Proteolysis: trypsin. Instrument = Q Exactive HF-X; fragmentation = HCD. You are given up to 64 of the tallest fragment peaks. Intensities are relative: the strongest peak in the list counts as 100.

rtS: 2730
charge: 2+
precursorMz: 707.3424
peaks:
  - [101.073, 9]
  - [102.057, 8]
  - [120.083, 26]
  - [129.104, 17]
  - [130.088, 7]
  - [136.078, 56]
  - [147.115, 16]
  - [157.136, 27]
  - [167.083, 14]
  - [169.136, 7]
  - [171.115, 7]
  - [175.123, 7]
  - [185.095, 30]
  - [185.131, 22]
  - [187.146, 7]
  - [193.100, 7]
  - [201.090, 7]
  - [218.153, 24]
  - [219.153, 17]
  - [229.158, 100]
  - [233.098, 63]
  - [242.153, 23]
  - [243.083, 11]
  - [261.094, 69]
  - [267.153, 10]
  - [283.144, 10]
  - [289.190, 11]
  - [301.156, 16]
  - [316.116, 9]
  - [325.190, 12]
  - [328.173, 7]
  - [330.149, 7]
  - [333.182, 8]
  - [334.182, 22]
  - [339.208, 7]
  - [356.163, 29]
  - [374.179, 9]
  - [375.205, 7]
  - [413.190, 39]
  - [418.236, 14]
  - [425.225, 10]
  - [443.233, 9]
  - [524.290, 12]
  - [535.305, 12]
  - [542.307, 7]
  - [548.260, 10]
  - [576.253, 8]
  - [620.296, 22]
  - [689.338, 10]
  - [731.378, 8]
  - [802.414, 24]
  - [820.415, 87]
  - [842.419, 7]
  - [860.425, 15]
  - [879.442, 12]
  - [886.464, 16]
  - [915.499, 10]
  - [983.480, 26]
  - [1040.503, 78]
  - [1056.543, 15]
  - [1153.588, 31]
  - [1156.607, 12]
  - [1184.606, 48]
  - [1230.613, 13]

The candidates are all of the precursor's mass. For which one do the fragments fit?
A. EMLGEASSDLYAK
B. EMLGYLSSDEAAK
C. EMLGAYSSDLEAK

Candidate B, EMLGYLSSDEAAK.

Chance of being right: 0.99
Ions assigned:
m/z 102.06: a(1)
m/z 129.10: y(1)-H2O
m/z 130.09: y(1)-NH3
m/z 136.08: immonium Y
m/z 147.12: y(1)
m/z 171.12: internal LG
m/z 201.09: internal EA
m/z 218.15: y(2)
m/z 233.10: a(2)
m/z 243.08: b(2)-H2O
m/z 261.09: b(2)
m/z 289.19: y(3)
m/z 316.12: internal DEA
m/z 334.18: internal LGY
m/z 374.18: b(3)
m/z 413.19: b(4)-H2O
m/z 418.24: y(4)
m/z 576.25: b(5)-H2O
m/z 620.30: y(6)
m/z 689.34: b(6)-H2O
m/z 820.42: y(8)
m/z 983.48: y(9)
m/z 1040.50: y(10)
m/z 1153.59: y(11)
Apparently also in the isolation window: AIADEIAENINNK (2+, m/z 707.87): b(2) 185.13, y(3) 375.21, y(6) 731.38, y(7) 802.41, y(8) 915.50, y(11) 1230.61